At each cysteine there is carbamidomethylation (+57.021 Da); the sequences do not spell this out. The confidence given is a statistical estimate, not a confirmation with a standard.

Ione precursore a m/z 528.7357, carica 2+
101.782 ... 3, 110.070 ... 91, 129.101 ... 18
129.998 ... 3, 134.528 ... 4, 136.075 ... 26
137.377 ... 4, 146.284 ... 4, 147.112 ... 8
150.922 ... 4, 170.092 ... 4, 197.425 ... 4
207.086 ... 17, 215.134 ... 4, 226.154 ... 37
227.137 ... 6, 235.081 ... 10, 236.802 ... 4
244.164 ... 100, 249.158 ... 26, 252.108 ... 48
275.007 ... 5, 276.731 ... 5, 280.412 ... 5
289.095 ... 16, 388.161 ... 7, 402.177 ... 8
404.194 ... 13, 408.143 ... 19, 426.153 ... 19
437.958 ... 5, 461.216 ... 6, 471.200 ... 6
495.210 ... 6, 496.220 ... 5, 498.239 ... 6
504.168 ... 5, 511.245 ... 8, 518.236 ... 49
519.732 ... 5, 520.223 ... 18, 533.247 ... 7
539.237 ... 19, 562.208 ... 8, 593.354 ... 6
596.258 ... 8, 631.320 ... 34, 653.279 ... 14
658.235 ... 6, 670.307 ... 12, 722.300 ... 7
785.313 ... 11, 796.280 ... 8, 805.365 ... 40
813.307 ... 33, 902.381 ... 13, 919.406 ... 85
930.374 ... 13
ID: none found

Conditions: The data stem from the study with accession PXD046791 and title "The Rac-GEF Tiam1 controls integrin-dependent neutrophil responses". The analysed material came from Mus musculus. Recorded for this sample: material: neutrophils; treatment: fMLP; bait GST-Rac1-G15A; extract: GST-Rac1-G15A pull-down, high-pH reversed-phase fractions. Enzyme used for proteolysis: trypsin. MS/MS on Orbitrap Fusion Lumos, fragmentation by HCD.